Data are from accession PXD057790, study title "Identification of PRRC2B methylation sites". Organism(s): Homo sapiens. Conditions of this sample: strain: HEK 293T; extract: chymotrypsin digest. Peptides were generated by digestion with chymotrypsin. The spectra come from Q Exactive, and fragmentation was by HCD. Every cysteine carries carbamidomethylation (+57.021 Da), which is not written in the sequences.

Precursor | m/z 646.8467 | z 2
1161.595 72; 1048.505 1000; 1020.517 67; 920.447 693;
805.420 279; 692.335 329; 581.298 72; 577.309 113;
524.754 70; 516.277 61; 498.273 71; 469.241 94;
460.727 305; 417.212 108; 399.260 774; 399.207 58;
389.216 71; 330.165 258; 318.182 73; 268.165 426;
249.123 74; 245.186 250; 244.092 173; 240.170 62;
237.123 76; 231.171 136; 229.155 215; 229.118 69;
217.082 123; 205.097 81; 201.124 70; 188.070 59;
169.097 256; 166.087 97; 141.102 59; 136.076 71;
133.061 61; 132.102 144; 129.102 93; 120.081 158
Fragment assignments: 1048.505 = b9; 920.447 = b8; 692.335 = b6; 460.727 = b8++; 805.420 = b7; 245.186 = y2; 244.092 = internal-DQ; 132.102 = y1; 577.309 = b5; 237.123 = a2; 581.298 = b10++; 1161.595 = b10; 136.076 = Imm-Y; 524.754 = b9++; 201.124 = internal-DL-CO; 229.118 = internal-DL
Sequence: TYRGVDLDQLL
P(correct): 0.99
Monoisotopic mass: 1291.6772 Da; Share of listed intensity explained: 52%; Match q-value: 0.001; Protein match: Small ribosomal subunit protein uS19 (RPS15, P62841); Location: 16-26; Protein's organism: Homo sapiens